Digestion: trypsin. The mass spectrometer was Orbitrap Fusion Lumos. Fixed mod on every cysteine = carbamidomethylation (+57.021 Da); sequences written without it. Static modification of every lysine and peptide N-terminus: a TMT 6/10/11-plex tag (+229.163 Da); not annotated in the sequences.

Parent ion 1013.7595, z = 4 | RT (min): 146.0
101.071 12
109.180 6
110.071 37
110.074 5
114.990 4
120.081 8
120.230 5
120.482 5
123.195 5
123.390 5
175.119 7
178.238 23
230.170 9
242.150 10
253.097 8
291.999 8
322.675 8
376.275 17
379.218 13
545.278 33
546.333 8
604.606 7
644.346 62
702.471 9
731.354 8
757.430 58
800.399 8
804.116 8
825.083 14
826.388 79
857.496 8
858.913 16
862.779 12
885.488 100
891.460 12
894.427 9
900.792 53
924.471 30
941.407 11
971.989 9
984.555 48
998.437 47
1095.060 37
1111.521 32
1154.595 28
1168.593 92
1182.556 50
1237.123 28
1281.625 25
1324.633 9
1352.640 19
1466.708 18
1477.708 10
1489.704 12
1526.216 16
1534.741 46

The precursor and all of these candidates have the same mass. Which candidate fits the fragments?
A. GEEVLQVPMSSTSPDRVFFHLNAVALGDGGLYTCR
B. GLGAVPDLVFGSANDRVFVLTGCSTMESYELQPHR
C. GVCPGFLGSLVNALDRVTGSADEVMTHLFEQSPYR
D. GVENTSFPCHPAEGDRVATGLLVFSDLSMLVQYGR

The answer is A. Matched ions (b and y): 22 for A, 1 for B, 1 for C and 1 for D.

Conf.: 0.99
Fragment matches: 101.071 [immonium Q], 110.071 [immonium H], 120.081 [immonium F], 175.119 [y(1)], 230.170 [tag ion], 242.150 [LQ internal], 545.278 [b(3)], 644.346 [b(4)], 757.430 [b(5)], 825.083 [b(20) 3+], 826.388 [y(7)], 857.496 [a(6)], 862.779 [b(21) 3+], 885.488 [b(6)], 900.792 [b(22) 3+], 924.471 [b(23) 3+], 941.407 [y(8)], 971.989 [b(16) 2+], 984.555 [b(7)], 998.437 [y(9)], 1095.060 [b(18) 2+], 1111.521 [y(10)], 1168.593 [b(19) 2+], 1182.556 [y(11)], 1237.123 [b(20) 2+], 1281.625 [y(12)], 1466.708 [y(14)], 1477.708 [y(27)-NH3 2+], 1526.216 [y(28)-NH3 2+], 1534.741 [y(28) 2+]